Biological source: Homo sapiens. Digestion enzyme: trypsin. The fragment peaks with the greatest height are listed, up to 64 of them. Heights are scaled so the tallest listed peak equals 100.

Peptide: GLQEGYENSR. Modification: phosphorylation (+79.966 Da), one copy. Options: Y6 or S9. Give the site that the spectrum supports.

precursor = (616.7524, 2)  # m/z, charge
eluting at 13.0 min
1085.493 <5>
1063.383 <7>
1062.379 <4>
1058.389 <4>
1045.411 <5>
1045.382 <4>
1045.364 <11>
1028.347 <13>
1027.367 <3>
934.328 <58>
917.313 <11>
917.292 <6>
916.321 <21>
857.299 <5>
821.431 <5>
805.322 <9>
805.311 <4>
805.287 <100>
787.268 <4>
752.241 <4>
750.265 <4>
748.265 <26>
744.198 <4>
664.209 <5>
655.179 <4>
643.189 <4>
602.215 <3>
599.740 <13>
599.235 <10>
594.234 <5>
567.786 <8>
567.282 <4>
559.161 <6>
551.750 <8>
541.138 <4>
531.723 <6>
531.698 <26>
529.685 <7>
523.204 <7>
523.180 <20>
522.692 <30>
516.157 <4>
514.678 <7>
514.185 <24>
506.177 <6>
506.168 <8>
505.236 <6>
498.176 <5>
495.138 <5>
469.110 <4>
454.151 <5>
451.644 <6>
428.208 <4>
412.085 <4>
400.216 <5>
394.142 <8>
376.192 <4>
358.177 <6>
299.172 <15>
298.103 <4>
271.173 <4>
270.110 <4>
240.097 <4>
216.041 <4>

Supporting ion data: y3 at 376.192, y4 at 505.236 and b7 at 857.299. Fit: Y6, not S9. Y6 bears the modification, and the peptide is GLQEGY(ph)ENSR.

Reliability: almost certain
Peak identities:
mz,ion
376.192,y3
505.236,y4
748.265,y5
805.287,y6
934.328,y7
1062.379,y8
531.698,y8(2+)
299.172,b3
428.208,b4
857.299,b7
1058.389,b9
787.268,y6-18
394.142,y6-18(2+)
916.321,y7-18
917.313,y7-17
1045.364,y8-17
522.692,y8-18(2+)
523.180,y8-17(2+)
271.173,a3
400.216,a4
216.041,Imm-Y(ph)